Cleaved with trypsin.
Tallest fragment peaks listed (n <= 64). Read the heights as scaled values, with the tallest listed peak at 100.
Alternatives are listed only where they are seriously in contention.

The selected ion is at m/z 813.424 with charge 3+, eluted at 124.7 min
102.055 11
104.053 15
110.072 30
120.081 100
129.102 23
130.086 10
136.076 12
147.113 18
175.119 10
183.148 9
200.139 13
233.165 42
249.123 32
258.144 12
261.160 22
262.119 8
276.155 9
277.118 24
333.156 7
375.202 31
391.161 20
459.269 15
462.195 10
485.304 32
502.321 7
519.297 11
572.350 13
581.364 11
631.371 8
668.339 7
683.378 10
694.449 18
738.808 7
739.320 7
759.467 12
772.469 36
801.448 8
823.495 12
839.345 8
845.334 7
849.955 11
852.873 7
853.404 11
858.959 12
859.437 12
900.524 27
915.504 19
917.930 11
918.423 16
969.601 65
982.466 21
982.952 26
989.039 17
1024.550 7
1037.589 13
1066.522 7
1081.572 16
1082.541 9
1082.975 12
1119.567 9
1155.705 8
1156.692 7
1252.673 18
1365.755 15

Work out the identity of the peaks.
102.055 = imm E, 110.072 = imm H, 120.081 = imm F, 175.119 = y1, 233.165 = internal FL-CO, 249.123 = a2, 261.160 = internal FL, 277.118 = b2, 333.156 = internal NAF, 391.161 = b3, 459.269 = y4, 462.195 = b4, 519.297 = y9^2, 572.350 = y5, 683.378 = y12^2, 772.469 = y7, 801.448 = y14^2, 849.955 = y15-H2O^2, 858.959 = y15^2, 900.524 = y8, 915.504 = y16^2, 989.039 = y17^2, 1024.550 = y18^2, 1037.589 = y9, 1081.572 = y19^2, 1252.673 = y11, 1365.755 = y12

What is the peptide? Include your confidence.
FENAFLS[+27.9949]HVISQHQSLLGNIR
ID confidence: 0.90
Not ruled out: none found

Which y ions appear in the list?
y1, y4, y5, y7, y8, y9, y11, y12, y14, y15, y16, y17, y18 and y19.

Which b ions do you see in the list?
b2, b3 and b4.

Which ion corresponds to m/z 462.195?
That's b4 at m/z 462.195, in other words the first 4 residues (FENA), charge 1+.